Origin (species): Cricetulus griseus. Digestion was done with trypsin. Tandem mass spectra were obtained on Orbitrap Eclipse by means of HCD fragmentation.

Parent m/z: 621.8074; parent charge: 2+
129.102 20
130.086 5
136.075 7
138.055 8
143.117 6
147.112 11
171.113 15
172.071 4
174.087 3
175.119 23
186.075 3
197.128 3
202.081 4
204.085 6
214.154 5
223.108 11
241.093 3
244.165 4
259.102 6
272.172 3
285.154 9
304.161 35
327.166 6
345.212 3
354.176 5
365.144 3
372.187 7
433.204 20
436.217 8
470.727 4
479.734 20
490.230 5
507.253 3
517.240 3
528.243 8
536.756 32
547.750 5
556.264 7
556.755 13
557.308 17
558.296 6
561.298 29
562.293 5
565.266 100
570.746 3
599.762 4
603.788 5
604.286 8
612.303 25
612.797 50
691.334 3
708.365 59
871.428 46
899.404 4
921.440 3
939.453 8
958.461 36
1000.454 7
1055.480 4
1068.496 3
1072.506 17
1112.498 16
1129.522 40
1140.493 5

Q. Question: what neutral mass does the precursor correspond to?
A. Neutral mass: 1241.600 Da; formula: (m/z − 1.00728) × 2.

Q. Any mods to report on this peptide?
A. None to report.

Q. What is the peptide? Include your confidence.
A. IGNSYFKEER (prob. 99%)

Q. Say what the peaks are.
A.
- y9++, 565.266
- y5, 708.365
- precursor-H2O++, 612.797
- y6, 871.428
- y9, 1129.522
- y7, 958.461
- y2, 304.161
- y8++, 536.756
- y4, 561.298
- y1, 175.119
- y3, 433.204
- y7++, 479.734
- y8, 1072.506
- y9-NH3, 1112.498
- b2, 171.113
- y9-NH3++, 556.755
- b3, 285.154
- b8, 939.453
- y8-NH3++, 528.243
- y6++, 436.217
- y9-H2O++, 556.264
- b4, 372.187
- Y immonium, 136.075
- a2, 143.117
- int(GNS), 259.102
- b4-H2O, 354.176
- int(NS), 202.081
- y8-NH3, 1055.480
- int(GN), 172.071
- y7-H2O++, 470.727
- b5-H2O, 517.240
- b9, 1068.496
- int(NSY), 365.144
- y5-NH3, 691.334
- int(GNS-H2O), 241.093
- int(NS-CO), 174.087
- b8-H2O, 921.440

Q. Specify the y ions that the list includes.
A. y1, y2, y3, y4, y5, y6, y7, y8 and y9.

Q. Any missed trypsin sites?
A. The missed-cleavage count is 1, with no cut after K7.

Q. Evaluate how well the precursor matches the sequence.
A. m/z calculated: 621.8093. Resulting error: -3.1 ppm.